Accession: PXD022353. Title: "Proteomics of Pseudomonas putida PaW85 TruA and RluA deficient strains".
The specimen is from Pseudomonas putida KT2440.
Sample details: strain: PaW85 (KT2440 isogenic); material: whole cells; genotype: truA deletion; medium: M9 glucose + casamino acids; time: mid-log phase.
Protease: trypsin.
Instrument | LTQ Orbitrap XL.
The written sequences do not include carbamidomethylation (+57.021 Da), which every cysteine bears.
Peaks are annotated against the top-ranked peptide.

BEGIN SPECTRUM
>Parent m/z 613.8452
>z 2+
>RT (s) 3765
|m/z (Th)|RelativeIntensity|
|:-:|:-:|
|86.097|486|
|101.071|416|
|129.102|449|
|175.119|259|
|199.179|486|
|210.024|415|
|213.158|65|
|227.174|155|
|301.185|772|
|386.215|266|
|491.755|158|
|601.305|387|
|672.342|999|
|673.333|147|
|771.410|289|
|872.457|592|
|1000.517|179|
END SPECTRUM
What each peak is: y1 = 175.119 | y3 = 386.215 | y5 = 601.305 | y6 = 672.342 | y7 = 771.410 | y8 = 872.457 | y9 = 1000.517 | b2 = 227.174 | y9-H2O++ = 491.755 | a2 = 199.179 | Imm-L/I = 86.097 | Imm-Q = 101.071
Match: LLQTVASQPNR, probability 99%
Modified residues: none
Calculated monoisotopic mass: 1225.6779 Da
Intensity explained: 72%
Bond coverage: 7 of 10
Taxon: Pseudomonas putida
Observed mass: 1225.676 Da
Order taken from the database: S7-Q8, P9-N10